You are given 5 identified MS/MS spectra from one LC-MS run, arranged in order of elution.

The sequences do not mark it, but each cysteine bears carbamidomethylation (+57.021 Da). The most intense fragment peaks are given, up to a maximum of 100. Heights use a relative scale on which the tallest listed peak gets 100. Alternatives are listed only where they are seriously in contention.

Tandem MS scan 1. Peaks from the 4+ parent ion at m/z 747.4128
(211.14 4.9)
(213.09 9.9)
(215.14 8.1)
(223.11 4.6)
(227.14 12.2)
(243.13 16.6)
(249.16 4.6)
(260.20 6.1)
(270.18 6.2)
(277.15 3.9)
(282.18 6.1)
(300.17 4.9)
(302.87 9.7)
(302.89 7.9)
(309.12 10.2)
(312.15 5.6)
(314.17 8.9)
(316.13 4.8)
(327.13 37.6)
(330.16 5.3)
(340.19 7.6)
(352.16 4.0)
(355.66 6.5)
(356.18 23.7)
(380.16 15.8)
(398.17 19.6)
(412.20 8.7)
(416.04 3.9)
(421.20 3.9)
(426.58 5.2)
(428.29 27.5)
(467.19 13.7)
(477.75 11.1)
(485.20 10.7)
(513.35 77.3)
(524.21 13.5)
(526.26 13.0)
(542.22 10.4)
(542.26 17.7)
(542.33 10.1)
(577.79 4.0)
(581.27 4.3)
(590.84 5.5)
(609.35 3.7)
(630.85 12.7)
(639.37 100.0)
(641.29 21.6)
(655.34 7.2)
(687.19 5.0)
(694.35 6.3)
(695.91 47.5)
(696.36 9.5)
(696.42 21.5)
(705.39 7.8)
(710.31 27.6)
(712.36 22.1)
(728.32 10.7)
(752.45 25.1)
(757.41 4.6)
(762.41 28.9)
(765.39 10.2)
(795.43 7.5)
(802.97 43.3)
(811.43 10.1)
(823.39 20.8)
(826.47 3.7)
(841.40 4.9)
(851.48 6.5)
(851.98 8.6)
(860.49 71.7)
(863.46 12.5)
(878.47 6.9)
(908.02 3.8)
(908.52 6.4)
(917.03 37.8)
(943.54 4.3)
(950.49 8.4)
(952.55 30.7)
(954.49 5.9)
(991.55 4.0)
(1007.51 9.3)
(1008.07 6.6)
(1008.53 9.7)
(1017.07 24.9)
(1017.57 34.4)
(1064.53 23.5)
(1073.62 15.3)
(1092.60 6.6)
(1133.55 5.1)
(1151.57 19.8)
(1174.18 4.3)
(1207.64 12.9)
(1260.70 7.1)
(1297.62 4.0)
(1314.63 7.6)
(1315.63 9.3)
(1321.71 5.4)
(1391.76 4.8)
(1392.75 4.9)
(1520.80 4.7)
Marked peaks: internal LP (211.14), b2 (213.09), internal TI (215.14), internal LE (243.13), b3-H2O (309.12), internal LDT-H2O (312.15), internal LEA (314.17), b3 (327.13), internal LDT (330.16), b4-H2O (380.16), b4 (398.17), y11^3+ (426.58), b5-H2O (467.19), b5 (485.20), y4 (513.35), b6-H2O (524.21), b6 (542.22), y10^2+ (590.84), y11-NH3^2+ (630.85), y11^2+ (639.37), b7 (641.29), y12^2+ (695.91), b8-H2O (710.31), b8 (728.32), y13^2+ (752.45), y14^2+ (802.97), b9-H2O (823.39), y7 (826.47), b9 (841.40), y15-H2O^2+ (851.48), y15-NH3^2+ (851.98), y15^2+ (860.49), y16-H2O^2+ (908.02), y16-NH3^2+ (908.52), y16^2+ (917.03), y17-H2O^2+ (943.54), y17^2+ (952.55), b10 (954.49), y18-H2O^2+ (1008.07), y18^2+ (1017.07), y18^2+ isotope (1017.57), y19^2+ (1073.62), y11-NH3 (1260.70)
Possible peptides:
1. [Delta:H(2)C(2)]-EGNASGVSLLEALDTILPPTRPTDKPLR | very likely
Theoretical neutral mass: 2985.6135 Da | Error: +2.9 ppm | Explained intensity: 62% | Protein's organism: Mus musculus

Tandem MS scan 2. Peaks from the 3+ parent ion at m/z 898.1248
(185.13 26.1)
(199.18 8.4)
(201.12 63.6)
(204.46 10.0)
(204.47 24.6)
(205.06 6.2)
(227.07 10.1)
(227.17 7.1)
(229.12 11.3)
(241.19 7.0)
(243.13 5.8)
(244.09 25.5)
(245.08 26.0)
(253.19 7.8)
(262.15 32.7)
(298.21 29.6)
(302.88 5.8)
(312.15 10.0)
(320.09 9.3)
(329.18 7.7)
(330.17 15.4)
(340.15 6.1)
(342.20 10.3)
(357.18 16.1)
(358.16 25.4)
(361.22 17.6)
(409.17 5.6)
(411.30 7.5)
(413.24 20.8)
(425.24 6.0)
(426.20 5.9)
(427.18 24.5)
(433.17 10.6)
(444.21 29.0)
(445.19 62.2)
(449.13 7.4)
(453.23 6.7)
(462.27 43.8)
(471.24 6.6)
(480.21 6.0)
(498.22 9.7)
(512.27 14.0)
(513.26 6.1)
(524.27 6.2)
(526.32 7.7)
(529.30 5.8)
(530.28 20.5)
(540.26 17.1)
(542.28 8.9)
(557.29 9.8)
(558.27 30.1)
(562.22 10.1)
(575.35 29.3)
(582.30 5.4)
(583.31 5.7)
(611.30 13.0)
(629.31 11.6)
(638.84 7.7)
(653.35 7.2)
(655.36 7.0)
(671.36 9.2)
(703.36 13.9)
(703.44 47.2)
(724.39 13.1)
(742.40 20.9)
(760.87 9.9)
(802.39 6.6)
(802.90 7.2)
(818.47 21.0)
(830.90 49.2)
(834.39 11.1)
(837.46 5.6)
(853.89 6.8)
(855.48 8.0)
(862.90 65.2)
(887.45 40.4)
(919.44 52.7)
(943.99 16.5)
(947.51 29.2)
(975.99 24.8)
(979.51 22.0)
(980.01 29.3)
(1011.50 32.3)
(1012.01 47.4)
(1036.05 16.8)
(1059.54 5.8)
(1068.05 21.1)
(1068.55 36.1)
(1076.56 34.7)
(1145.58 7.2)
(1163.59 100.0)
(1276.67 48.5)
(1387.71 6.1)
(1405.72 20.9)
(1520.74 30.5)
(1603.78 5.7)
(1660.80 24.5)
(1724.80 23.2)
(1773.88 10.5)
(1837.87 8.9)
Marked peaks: internal IA (185.13), internal II-CO (199.18), b2 (201.12), internal GM[Oxidation] (205.06), internal II (227.17), internal DI (229.12), internal LQ[Deamidated] (243.13), internal Q[Deamidated]D (245.08), y2 (262.15), internal IIA (298.21), b3-H2O (312.15), internal GM[Oxidation]D (320.09), b3 (330.17), internal DII (342.20), internal LQ[Deamidated]D (358.16), y3 (361.22), internal IIAI (411.30), internal DIIA (413.24), b4-H2O (427.18), internal LGM[Oxidation]D (433.17), b4 (445.19), internal GM[Oxidation]DE (449.13), y4 (462.27), internal LQ[Deamidated]DI (471.24), a5 (530.28), b5-H2O (540.26), b5 (558.27), y5 (575.35), y10^2+ (582.30), y11^2+ (638.84), b6-H2O (653.35), b6 (671.36), y12^2+ (703.36), y6 (703.44), b7-H2O (724.39), b7 (742.40), y13^2+ (760.87), y14-CH4SO^2+ (802.39), y7 (818.47), y15-CH4SO^2+ (830.90), y14^2+ (834.39), b8-H2O (837.46), y15-H2O^2+ (853.89), b8 (855.48), y15^2+ (862.90), y16-CH4SO^2+ (887.45), y16^2+ (919.44), y17-CH4SO^2+ (943.99), y8 (947.51), y17^2+ (975.99), y18-CH4SO^2+ (979.51), y18-CH4SO^2+ isotope (980.01), y18^2+ (1011.50), y18^2+ isotope (1012.01), y19-CH4SO^2+ (1036.05), y19^2+ (1068.05), y19^2+ isotope (1068.55), y9 (1076.56), y10-H2O (1145.58), y10 (1163.59), y11 (1276.67), y12-H2O (1387.71), y12 (1405.72), y13 (1520.74), y14-CH4SO (1603.78), y15-CH4SO (1660.80), y15 (1724.80), y16-CH4SO (1773.88), y16 (1837.87)
Possible peptides:
1. SLQ[Deamidated]DIIAILGM[Oxidation]DELSEEDKLTVSR | very likely
Theoretical neutral mass: 2691.3524 Da | Error: +0.0 ppm | Explained intensity: 84% | Protein's organism: Mus musculus

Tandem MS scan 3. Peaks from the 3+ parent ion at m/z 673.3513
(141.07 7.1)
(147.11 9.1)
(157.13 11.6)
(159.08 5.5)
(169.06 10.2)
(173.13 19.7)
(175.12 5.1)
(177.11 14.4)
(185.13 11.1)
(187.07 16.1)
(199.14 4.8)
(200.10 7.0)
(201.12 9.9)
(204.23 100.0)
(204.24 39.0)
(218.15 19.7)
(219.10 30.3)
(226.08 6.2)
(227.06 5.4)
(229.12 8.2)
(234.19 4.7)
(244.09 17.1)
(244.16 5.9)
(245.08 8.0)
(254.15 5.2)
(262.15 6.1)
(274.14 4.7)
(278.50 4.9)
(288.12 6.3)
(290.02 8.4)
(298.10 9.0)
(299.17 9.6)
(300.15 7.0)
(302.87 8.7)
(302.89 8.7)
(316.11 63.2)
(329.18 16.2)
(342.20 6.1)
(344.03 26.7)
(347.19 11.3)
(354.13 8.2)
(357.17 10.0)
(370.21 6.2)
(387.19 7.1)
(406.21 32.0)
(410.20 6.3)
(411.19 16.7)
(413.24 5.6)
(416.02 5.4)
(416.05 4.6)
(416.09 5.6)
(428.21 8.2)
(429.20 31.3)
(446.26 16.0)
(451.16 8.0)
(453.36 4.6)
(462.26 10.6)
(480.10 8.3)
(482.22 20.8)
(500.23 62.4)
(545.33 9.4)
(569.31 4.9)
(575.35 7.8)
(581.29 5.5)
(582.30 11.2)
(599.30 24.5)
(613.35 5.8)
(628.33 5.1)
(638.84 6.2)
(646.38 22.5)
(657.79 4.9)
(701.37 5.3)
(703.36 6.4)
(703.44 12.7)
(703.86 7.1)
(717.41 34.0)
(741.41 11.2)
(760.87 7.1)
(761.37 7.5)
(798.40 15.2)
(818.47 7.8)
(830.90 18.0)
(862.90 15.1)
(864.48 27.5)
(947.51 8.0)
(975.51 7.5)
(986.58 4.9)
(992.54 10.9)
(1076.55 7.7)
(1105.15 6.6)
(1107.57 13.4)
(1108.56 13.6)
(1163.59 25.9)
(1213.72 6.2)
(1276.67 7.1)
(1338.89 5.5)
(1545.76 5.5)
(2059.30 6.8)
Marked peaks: y1 (147.11), a2 (159.08), b2-H2O (169.06), b2 (187.07), y2-NH3 (201.12), y2 (218.15), a3 (288.12), b3-H2O (298.10), internal AVQ (299.17), internal GEL (300.15), b3 (316.11), y3-H2O (329.18), y3 (347.19), internal LDQ (357.17), internal AVQA (370.21), b4-H2O (411.19), internal ELAV (413.24), internal QALD (428.21), b4 (429.20), y4 (446.26), b5-H2O (482.22), b5 (500.23), y5 (545.33), b6-H2O (581.29), b6 (599.30), y6 (646.38), y13-H2O^2+ (701.37), y7 (717.41), b8 (798.40), y8 (864.48), y9-NH3 (975.51), y9 (992.54), y10 (1107.57), y10 isotope (1108.56)
Possible peptides:
1. [Acetyl]-SGELAVQALDQFATVVEAK | very likely
Theoretical neutral mass: 2017.0368 Da | Error: -2.3 ppm | Explained intensity: 44% | Protein's organism: Mus musculus

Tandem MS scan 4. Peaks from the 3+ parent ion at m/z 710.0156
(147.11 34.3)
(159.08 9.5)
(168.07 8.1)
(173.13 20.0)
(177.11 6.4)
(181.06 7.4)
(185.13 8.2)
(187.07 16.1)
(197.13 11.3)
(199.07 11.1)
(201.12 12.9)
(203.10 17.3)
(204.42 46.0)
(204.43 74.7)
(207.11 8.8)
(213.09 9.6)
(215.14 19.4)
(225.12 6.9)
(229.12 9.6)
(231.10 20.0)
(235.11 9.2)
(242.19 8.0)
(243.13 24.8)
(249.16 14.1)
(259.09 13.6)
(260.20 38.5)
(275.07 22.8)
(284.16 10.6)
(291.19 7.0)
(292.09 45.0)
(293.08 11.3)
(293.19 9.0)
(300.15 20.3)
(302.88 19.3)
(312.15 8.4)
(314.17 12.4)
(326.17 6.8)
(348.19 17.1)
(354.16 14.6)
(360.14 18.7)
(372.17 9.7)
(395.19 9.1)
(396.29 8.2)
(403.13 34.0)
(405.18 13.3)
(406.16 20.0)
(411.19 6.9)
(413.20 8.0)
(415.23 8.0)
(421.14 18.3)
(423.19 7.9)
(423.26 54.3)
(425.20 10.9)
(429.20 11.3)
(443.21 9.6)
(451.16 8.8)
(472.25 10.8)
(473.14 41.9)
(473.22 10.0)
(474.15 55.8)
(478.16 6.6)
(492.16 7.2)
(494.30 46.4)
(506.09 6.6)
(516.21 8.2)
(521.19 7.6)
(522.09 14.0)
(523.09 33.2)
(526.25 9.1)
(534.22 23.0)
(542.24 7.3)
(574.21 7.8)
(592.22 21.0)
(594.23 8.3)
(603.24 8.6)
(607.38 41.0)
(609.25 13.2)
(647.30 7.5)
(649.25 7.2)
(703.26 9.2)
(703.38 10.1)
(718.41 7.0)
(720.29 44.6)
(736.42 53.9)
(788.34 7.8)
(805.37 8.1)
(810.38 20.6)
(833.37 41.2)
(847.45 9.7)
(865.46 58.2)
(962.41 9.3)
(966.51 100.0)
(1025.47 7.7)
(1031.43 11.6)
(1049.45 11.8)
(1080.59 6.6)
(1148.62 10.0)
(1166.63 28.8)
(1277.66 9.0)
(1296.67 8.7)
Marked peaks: y1 (147.11), a2 (159.08), b2 (187.07), y2-H2O (242.19), y2 (260.20), b3 (300.15), internal ELA (314.17), internal LAY (348.19), internal EEL-H2O (354.16), internal TEE (360.14), internal EEL (372.17), internal EM[Dioxidation]Q-H2O (403.13), internal M[Dioxidation]QI (405.18), internal LEM[Dioxidation] (406.16), b4-H2O (411.19), internal EM[Dioxidation]Q (421.14), y3 (423.26), b4 (429.20), internal EELA (443.21), internal LTEE (473.22), y4 (494.30), internal DLEM[Dioxidation] (521.19), internal LEM[Dioxidation]Q (534.22), b5-H2O (574.21), b5 (592.22), y5 (607.38), b6-NH3 (703.26), y6-H2O (718.41), b6 (720.29), y6 (736.42), a7 (805.37), b7 (833.37), y7-H2O (847.45), y7 (865.46), b8 (962.41), y8 (966.51), b9-H2O (1031.43), b9 (1049.45), y10-H2O (1148.62), y10 (1166.63), y11-H2O (1277.66)
Possible peptides:
1. ADLEM[Dioxidation]QIESLTEELAYLK | very likely
Theoretical neutral mass: 2127.0293 Da | Error: -2.0 ppm | Explained intensity: 52% | Protein's organism: Homo sapiens

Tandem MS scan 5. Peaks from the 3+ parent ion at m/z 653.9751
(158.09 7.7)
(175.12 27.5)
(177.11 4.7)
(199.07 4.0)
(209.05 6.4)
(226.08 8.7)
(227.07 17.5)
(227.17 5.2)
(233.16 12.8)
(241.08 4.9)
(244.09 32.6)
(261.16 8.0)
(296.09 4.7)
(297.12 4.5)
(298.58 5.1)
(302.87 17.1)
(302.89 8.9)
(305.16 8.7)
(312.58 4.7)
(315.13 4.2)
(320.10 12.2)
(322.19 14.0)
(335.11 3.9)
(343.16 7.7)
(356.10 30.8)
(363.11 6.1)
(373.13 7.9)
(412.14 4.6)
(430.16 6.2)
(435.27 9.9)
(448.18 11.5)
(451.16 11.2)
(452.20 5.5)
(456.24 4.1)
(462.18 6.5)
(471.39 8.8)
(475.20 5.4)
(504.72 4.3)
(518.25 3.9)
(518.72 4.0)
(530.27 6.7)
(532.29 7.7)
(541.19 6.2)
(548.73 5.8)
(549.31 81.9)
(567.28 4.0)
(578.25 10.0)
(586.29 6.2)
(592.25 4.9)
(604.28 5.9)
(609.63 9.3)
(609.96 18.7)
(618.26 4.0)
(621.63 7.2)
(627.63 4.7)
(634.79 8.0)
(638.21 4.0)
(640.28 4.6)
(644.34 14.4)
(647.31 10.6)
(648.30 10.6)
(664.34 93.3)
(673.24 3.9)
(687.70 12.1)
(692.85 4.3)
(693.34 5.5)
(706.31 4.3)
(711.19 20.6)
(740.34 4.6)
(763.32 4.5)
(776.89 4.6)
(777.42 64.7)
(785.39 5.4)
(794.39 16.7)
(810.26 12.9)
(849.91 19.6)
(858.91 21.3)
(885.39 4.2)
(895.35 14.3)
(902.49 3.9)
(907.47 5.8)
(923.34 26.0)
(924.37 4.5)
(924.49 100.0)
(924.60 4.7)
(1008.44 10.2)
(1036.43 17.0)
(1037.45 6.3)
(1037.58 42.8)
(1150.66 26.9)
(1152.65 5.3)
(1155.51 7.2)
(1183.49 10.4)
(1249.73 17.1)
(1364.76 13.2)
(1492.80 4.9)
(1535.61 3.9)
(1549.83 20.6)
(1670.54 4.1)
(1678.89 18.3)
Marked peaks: y1-NH3 (158.09), y1 (175.12), b2-H2O (226.08), b2-NH3 (227.07), internal LL (227.17), internal LF-CO (233.16), b2 (244.09), internal LF (261.16), y2-NH3 (305.16), y2 (322.19), internal QDV (343.16), y3 (435.27), internal QDVL (456.24), y4-NH3 (532.29), y4 (549.31), y5-NH3 (647.31), prec-NH3^3+ (648.30), y5 (664.34), b6 (711.19), y6 (777.42), b7 (810.26), y14-H2O^2+ (849.91), y14^2+ (858.91), y7-NH3 (907.47), b8 (923.34), y7 (924.49), b9 (1036.43), y8 (1037.58), y9 (1150.66), b10 (1183.49), y10 (1249.73), y11 (1364.76), y12 (1492.80), y13 (1549.83)
Possible peptides:
1. DQEGQDVLLFIDNIFR plus a calcium ion in place of two protons (+37.947 Da), site not determined | very likely
Protein's organism: Mus musculus

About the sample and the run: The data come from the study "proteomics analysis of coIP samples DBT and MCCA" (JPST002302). The sample originates from Mus musculus. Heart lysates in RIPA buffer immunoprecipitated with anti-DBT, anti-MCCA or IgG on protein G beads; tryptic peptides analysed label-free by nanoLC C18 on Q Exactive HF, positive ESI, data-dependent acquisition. Protease for the digest: trypsin. Precursor fragmentation: HCD.